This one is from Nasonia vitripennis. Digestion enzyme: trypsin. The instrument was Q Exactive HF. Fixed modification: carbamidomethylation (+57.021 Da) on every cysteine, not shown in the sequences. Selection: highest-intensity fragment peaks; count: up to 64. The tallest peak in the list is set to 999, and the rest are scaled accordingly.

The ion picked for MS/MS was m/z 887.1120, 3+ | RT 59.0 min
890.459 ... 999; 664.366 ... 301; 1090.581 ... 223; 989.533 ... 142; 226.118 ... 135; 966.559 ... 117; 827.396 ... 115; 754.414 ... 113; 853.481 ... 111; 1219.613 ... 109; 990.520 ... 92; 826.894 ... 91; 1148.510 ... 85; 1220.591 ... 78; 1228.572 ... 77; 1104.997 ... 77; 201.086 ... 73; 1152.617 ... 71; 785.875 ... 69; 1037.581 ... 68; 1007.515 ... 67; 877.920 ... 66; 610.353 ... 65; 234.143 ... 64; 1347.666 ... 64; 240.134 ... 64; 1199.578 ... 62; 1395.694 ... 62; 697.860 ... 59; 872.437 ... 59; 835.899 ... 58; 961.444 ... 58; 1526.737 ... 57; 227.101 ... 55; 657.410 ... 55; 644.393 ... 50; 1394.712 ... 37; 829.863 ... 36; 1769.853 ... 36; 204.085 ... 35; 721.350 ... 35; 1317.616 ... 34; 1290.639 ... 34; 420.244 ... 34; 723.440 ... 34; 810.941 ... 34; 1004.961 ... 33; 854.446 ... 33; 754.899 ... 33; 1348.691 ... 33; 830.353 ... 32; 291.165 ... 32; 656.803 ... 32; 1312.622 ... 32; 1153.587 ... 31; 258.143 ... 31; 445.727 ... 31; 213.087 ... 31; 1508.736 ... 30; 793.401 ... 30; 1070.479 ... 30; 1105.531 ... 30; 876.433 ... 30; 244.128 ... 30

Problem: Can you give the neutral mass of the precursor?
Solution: In daltons, 2658.314, from (m/z − 1.00728) × 3.

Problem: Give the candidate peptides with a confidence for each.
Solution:
1. DKPAKDVVIADCGAETVPEPFSVSK (very strong, 99%)

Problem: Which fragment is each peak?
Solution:
| m/z | ion |
|---|---|
| 234.143 | y2 |
| 420.244 | y4 |
| 664.366 | y6 |
| 793.401 | y7 |
| 890.459 | y8 |
| 445.727 | y8++ |
| 989.533 | y9 |
| 1090.581 | y10 |
| 1219.613 | y11 |
| 1290.639 | y12 |
| 1347.666 | y13 |
| 244.128 | b2 |
| 754.414 | b7 |
| 853.481 | b8 |
| 966.559 | b9 |
| 1037.581 | b10 |
| 1152.617 | b11 |
| 835.899 | b16++ |
| 1769.853 | b17 |
| 872.437 | y8-H2O |
| 1199.578 | y23-H2O++ |
| 226.118 | b2-H2O |
| 227.101 | b2-NH3 |
| 826.894 | b16-H2O++ |
| 827.396 | b16-NH3++ |
| 876.433 | b17-H2O++ |
| 201.086 | internal AE |
| 610.353 | internal PAKDVV |